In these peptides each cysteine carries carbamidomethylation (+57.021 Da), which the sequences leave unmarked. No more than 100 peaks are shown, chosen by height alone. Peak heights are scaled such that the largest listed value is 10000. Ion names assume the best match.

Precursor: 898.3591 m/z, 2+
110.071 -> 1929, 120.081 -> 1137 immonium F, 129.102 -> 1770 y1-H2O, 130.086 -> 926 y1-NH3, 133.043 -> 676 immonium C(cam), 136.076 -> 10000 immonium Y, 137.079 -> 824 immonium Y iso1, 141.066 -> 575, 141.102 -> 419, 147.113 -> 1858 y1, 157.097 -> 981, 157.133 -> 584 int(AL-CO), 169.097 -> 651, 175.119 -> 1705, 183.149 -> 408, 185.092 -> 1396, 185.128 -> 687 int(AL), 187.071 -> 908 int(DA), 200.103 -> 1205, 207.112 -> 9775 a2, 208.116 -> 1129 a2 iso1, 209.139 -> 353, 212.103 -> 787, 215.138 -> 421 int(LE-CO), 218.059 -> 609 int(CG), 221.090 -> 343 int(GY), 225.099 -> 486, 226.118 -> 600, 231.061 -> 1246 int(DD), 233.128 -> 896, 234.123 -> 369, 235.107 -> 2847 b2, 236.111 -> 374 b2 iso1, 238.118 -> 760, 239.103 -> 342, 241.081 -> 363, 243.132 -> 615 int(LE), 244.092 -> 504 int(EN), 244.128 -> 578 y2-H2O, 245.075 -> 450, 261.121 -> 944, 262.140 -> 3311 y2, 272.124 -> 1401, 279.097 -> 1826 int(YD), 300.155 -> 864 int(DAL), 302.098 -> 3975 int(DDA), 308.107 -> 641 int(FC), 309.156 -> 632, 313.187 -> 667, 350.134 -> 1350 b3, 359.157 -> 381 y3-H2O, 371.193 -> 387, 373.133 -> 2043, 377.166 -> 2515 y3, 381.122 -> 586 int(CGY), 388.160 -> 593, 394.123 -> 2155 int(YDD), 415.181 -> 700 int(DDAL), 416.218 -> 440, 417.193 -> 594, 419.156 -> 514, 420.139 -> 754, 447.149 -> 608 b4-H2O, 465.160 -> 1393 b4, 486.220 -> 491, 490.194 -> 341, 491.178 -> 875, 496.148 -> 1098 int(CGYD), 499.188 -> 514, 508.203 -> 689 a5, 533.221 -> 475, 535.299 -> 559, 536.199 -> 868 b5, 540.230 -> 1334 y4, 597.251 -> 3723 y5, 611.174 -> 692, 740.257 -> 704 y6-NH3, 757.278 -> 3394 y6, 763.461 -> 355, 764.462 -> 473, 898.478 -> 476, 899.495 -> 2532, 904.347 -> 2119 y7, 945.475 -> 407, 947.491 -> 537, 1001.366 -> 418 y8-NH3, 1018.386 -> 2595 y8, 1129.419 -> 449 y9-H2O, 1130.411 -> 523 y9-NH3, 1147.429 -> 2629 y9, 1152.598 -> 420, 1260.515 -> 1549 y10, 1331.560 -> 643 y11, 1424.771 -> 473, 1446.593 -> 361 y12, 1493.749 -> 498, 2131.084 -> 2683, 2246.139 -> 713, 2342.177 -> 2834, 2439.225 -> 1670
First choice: AYDDALENFCGYDDK
P(correct): 99%
Mods: only the fixed ones
Calculated mass: 1794.7043 Da
Mass error: -0.4 ppm
Backbone bonds with an ion: 13 of 14
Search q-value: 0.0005

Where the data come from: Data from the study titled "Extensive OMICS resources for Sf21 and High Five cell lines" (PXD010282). The study's record names Spodoptera frugiperda and Trichoplusia ni. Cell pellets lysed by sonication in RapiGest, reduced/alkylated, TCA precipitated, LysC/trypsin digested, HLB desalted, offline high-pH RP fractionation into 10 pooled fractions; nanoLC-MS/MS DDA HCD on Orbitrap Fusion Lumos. Digestion protease: trypsin. Fragment m/z values are singly charged equivalents where a charge could be assigned, and as recorded otherwise.